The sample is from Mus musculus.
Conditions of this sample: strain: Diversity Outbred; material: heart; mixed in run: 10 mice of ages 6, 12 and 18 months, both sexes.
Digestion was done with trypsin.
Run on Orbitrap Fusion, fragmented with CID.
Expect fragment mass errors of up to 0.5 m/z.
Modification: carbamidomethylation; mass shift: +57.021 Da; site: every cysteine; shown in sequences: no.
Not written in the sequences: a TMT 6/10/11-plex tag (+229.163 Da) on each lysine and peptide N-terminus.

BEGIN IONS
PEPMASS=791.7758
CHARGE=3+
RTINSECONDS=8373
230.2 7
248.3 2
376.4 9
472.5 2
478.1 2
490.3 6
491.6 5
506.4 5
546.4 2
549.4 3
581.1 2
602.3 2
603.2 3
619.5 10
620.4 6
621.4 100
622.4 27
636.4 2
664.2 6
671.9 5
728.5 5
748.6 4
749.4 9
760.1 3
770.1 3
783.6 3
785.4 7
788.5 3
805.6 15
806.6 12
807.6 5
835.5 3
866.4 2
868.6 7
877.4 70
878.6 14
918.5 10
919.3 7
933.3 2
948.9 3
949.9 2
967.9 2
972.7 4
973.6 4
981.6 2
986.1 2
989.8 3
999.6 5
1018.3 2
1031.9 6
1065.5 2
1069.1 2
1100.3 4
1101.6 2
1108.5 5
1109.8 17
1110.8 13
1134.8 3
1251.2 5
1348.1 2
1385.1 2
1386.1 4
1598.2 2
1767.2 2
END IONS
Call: FEDVRLPANALLGEENK
Match probability: 0.99
Elemental formula: C100[13C]8H175N25[15N]2O32
Mass error: -2.1 ppm
Bond coverage: 11 of 16
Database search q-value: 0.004
Precursor neutral mass: 2372.306 Da
Termini: one end was not made by the enzyme
Residues the ladder does not order: F1-E2, V4-R5, P7-A10
Assignments: {"y1": 376.4, "y2-H2O": 472.5, "y2": 490.3, "b2": 506.4, "y3": 619.5, "b3": 621.4, "b3 iso1": 622.4, "b10^2": 671.9, "b11^2": 728.5, "y4": 748.6, "y12^2": 749.4, "y5-NH3": 788.5, "y5": 805.6, "y14^2": 877.4, "y6": 918.5, "b6-NH3": 972.7, "b6": 989.8, "y7": 1031.9, "y11": 1385.1}